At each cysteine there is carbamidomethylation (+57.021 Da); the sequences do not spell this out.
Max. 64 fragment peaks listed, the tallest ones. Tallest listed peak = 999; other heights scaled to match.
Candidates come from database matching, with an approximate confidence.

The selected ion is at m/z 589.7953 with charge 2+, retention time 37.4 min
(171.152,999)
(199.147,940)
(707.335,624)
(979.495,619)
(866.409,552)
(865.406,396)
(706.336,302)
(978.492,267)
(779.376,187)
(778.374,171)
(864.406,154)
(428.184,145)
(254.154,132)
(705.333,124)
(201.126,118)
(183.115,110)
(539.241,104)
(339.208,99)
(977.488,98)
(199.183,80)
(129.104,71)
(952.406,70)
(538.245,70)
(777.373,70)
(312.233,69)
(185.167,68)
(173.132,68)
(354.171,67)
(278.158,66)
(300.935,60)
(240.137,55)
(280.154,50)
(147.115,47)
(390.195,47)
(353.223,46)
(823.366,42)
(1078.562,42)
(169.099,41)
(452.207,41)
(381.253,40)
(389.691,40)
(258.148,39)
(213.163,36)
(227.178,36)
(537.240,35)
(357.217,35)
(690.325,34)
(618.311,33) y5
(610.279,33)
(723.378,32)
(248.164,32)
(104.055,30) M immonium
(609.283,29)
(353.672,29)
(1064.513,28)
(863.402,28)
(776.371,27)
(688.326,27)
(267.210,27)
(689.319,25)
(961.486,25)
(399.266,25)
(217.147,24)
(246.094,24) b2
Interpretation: MNTTINMTPR (confidence 45%)
Measured neutral mass: 1177.576 Da

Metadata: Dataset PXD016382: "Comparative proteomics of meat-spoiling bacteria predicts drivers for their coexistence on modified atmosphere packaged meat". Experimental condition: material: bacterial cells; medium: meat simulation medium; time: exponential growth phase. The digesting enzyme was trypsin. Instrument and fragmentation method: Q Exactive HF-X, HCD.